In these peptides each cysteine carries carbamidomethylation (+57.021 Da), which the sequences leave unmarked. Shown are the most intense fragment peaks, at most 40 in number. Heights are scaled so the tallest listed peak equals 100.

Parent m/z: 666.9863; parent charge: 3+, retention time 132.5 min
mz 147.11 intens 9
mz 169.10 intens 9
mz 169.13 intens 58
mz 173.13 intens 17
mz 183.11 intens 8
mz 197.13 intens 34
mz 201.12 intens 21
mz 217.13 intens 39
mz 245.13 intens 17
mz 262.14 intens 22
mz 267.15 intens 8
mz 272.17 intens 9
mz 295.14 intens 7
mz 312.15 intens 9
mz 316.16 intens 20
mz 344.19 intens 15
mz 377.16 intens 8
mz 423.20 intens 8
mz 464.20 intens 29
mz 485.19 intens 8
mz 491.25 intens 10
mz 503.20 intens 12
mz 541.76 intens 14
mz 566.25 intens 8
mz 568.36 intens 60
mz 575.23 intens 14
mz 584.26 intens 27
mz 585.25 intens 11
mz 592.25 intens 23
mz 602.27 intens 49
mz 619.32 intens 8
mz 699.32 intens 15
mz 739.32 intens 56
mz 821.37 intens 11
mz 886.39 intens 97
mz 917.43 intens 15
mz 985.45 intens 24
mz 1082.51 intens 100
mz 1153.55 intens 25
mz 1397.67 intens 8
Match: VTEGSQPFAPVFFQSDDK
Estimated confidence: 99%
Mods: none; Mass error: -0.0 ppm; Explained intensity: 87%; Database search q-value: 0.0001; Taxon: Rattus norvegicus; Order not shown by the fragments: V1-T2, E3-Q6
Peaks accounted for: 147.11 [y1], 169.10 [internal AP], 169.13 [internal PV-28], 173.13 [a2], 183.11 [b2-18], 197.13 [internal PV], 201.12 [b2], 217.13 [internal PF-28], 245.13 [internal PF], 262.14 [y2], 267.15 [internal FF-28], 295.14 [internal FF], 312.15 [b3-18], 316.16 [internal PFA], 344.19 [internal PVF], 377.16 [y3], 423.20 [internal FFQ], 464.20 [y4], 541.76 [y9^2], 575.23 [y5-17], 584.26 [b6-18], 585.25 [b6-17], 592.25 [y5], 602.27 [b6], 619.32 [internal PVFFQ], 699.32 [b7], 739.32 [y6], 886.39 [y7], 917.43 [b9], 985.45 [y8], 1082.51 [y9], 1153.55 [y10], 1397.67 [y12]

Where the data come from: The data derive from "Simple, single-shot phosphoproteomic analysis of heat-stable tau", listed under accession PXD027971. Species listed for the study: Macaca mulatta and Rattus norvegicus. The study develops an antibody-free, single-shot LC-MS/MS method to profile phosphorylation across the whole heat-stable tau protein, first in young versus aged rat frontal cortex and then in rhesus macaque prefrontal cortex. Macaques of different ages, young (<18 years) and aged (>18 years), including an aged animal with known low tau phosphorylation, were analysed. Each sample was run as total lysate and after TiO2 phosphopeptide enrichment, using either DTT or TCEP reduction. For digestion, trypsin was used. The instrument used was Q Exactive.